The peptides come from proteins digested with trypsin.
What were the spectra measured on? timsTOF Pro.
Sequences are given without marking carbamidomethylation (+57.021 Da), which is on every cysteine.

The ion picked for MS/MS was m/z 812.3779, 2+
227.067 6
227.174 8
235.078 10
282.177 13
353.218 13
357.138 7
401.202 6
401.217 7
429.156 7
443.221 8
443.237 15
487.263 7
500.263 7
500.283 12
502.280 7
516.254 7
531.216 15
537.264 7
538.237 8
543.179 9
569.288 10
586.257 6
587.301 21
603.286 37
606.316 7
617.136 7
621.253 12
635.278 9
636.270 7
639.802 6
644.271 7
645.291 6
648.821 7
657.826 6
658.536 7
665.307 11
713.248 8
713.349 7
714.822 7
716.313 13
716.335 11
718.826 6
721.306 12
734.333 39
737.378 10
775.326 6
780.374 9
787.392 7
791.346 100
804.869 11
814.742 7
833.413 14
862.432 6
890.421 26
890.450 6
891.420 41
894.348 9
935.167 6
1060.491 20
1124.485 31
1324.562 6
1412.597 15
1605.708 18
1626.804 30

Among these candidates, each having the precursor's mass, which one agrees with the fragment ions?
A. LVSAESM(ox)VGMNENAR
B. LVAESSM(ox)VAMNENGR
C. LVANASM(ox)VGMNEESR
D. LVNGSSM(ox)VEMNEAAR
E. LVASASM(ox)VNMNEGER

Candidate A. For the b and y ions, the match counts are 9 for A, 7 for B, 0 for C, 0 for D and 0 for E.

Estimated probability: 0.99
What each peak is: 282.177 is b3-H2O+, 353.218 is b4-H2O+, 500.263 is b5+, 569.288 is b6-H2O+, 586.257 is y5-NH3+, 587.301 is b6+, 603.286 is y5+, 716.313 is y6-H2O+, 716.335 is b7-H2O+, 734.333 is b7+, 780.374 is parent-CH4SO++, 791.346 is y7+, 833.413 is b8+, 862.432 is a9+, 890.421 is b9+, 1060.491 is y10-CH4SO+, 1124.485 is y10+, 1324.562 is y12+